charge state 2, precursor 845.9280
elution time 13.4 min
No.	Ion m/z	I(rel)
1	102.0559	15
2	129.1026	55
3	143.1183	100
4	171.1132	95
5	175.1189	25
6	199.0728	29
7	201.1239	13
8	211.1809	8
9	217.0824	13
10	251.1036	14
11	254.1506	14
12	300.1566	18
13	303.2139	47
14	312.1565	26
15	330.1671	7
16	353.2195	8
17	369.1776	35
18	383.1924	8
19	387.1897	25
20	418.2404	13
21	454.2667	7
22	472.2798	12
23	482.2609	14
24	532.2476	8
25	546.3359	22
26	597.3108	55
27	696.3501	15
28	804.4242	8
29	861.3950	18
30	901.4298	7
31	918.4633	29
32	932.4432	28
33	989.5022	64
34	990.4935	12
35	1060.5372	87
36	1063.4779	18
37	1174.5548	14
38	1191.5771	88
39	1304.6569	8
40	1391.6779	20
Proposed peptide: AVESLMAANEEKDRK - 0.99
Mods: none
Molecular formula: C69H119N21O26S
Calculated mass: 1689.8356 Da
Precursor error: +3.5 ppm
Bonds covered: 11 of 14
Protein match: Liprin-beta-1 (PPFIBP1, Q86W92)
Position in protein: 311-325
Taxon: Homo sapiens
Observed mass: 1689.841 Da
Order not fixed by the main ion series: A1-V2, R14-K15
Labelled peaks: [(143.1183, "a2"), (171.1132, "b2"), (1191.5771, "y10"), (1060.5372, "y9"), (989.5022, "y8"), (129.1026, "y1-H2O"), (303.2139, "y2"), (369.1776, "b4-H2O"), (918.4633, "y7"), (199.0728, "internal ES-H2O"), (312.1565, "internal ESL-H2O"), (387.1897, "b4"), (546.3359, "y4"), (300.1566, "b3"), (102.0559, "Imm-E"), (696.3501, "y12++"), (482.2609, "b5-H2O"), (1174.5548, "y10-NH3"), (201.1239, "internal SL"), (418.2404, "y3"), (217.0824, "internal ES"), (804.4242, "y6"), (1304.6569, "y11"), (330.1671, "internal ESL"), (901.4298, "y7-NH3")]

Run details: Species of origin: Homo sapiens. Conditions of this sample: strain: SW480; material: cells; health: colon carcinoma; treatment: KP1339; extract: cytoplasmic fraction; method: Q Exactive shotgun proteomics. The protease used was trypsin. Spectra were acquired by HCD fragmentation.